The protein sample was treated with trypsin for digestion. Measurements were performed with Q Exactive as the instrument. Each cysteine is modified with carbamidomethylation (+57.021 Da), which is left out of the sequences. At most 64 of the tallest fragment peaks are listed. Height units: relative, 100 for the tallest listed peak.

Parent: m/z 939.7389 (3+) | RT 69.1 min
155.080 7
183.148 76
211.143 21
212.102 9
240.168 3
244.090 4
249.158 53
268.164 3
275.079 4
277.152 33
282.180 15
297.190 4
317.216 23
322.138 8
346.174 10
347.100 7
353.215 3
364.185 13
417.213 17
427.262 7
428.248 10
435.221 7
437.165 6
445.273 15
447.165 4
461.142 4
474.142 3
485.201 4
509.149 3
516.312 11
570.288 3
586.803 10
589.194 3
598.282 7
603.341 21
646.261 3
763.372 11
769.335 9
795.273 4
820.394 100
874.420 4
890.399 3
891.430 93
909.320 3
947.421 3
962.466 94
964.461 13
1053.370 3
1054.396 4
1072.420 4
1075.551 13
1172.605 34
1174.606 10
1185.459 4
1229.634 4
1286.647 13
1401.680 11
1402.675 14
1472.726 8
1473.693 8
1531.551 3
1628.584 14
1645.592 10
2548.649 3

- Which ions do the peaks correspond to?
  317.216 y3 +GLK
445.273 y4 +Q
516.312 y5 +A
603.341 y6 +S
763.372 y7 +C
820.394 y8 +G
891.430 y9 +A
962.466 y10 +A
1075.551 y11 +I
1172.605 y12 +P
586.803 y12++
1229.634 y13 +G
1286.647 y14 +G
1401.680 y15 +D
1472.726 y16 +A
277.152 b2 +YI
364.185 b3 +S
435.221 b4 +A
598.282 b5 +Y
1185.459 b10
1531.551 b13 +CAD
1645.592 b15 +GG
427.262 y4-H2O
428.248 y4-NH3
346.174 b3-H2O
417.213 b4-H2O
1054.396 b9-NH3
1628.584 b15-NH3
249.158 a2
570.288 a5
155.080 internal GP
183.148 internal PI-CO
211.143 internal PI
212.102 internal GGP
244.090 internal DQ
268.164 internal GPI
275.079 internal NC
282.180 internal PIA
322.138 internal SAY
347.100 internal CAD
353.215 internal PIAA
437.165 internal SAYD
447.165 internal CSAQ
461.142 internal NCAD
474.142 internal DDDQ
509.149 internal YDDD
1402.675 y15 M+1

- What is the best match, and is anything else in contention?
  YISAYDDDQNCADGGPIAAGCSAQGLK
How sure: high

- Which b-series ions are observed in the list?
  b2, b3, b4, b5, b10, b13 and b15.

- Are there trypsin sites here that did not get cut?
  None were missed.

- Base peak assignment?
  The peak at m/z 820.394 belongs to y8, i.e. the last 8 residues (GCSAQGLK), charge 1+.

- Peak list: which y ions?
  y3, y4, y5, y6, y7, y8, y9, y10, y11, y12, y13, y14, y15 and y16.